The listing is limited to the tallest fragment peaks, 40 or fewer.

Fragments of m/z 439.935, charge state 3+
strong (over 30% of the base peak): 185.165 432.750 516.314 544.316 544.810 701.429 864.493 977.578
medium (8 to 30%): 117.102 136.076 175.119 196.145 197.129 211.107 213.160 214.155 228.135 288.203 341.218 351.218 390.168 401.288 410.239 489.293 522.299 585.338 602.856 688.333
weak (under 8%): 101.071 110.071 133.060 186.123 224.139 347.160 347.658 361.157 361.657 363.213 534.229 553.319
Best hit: IVQIYK[Carbamidomethyl]DLLR [probable]
Theoretical neutral mass: 1316.7816 Da
Backbone bonds with an ion: 9 of 9
Protein: Afamin (AFM, P43652)
Explained peaks:
| m/z | ion |
|---|---|
| 101.071 | imm(Q) |
| 136.076 | imm(Y) |
| 175.119 | y1 |
| 185.165 | a2 |
| 213.160 | b2 |
| 228.135 | internal VQ |
| 288.203 | y2 |
| 341.218 | b3 |
| 351.218 | y5++ |
| 401.288 | y3 |
| 432.750 | y6++ |
| 489.293 | y7++ |
| 516.314 | y4 |
| 544.316 | y8-H2O++ |
| 544.810 | y8-NH3++ |
| 553.319 | y8++ |
| 602.856 | y9++ |
| 701.429 | y5 |
| 864.493 | y6 |
| 977.578 | y7 |

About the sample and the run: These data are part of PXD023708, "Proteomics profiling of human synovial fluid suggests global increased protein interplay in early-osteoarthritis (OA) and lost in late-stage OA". Sample species: Homo sapiens. The sample: material: synovial fluid; clinical group: knee osteoarthritis. Proteins were subjected to digestion with trypsin. The instrument in this experiment was Q Exactive HF-X; ions were fragmented by HCD.